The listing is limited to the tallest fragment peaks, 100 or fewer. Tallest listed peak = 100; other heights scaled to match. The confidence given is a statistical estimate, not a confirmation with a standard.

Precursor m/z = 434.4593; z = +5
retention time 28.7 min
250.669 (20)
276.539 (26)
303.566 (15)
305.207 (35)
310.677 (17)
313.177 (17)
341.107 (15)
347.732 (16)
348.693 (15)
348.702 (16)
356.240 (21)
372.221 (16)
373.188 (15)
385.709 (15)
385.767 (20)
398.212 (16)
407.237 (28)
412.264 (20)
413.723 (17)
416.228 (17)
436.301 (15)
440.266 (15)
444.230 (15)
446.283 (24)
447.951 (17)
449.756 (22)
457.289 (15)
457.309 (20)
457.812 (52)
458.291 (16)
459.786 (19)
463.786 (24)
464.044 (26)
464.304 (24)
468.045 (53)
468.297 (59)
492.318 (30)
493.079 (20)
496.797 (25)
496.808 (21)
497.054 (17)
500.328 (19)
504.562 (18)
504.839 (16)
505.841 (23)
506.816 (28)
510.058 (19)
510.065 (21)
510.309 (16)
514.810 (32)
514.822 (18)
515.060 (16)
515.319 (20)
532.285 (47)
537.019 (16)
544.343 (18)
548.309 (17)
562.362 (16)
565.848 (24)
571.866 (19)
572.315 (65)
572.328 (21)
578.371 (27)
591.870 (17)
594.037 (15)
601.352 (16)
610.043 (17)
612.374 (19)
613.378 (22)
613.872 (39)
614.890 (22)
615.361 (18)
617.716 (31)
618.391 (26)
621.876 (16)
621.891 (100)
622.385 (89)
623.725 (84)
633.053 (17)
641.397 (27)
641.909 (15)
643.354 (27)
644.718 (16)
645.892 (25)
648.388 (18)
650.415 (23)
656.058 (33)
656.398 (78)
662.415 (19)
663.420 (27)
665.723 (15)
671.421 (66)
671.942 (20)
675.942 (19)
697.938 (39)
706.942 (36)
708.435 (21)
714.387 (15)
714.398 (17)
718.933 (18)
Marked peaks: 457.31 (y7²⁺), 305.21 (y7³⁺), 514.82 (y8²⁺ +D), 621.89 (y10²⁺ +TL), 671.42 (y11²⁺ +V), 447.95 (y11³⁺), 706.94 (y12²⁺ +A), 623.73 (y16³⁺), 562.36 (y9-H2O²⁺), 613.38 (y10-NH3²⁺), 662.42 (y11-H2O²⁺), 697.94 (y12-H2O²⁺), 515.32 (y8²⁺ M+1)
Candidates, best first:
#1 [+42.0106]-AADTRAKAVTLDLRRRLLS (probable, 90%)
PTMs: acetylation on the N-terminus
Molecular formula: C92H166N32O28
Calculated mass: 2167.2549 Da
Error: +2.4 ppm
Explained intensity: 19%
Bonds covered: 6 of 18
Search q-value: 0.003
From protein: 5-phosphohydroxy-L-lysine phospho-lyase (Phykpl, Q8R1K4)
Residues: 2-20

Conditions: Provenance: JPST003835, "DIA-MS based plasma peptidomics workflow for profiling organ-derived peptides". Species: Mus musculus. Conditions of this sample: material: liver; extract: endogenous peptide extract. Undigested sample; no protease applied. What were the spectra measured on? timsTOF HT.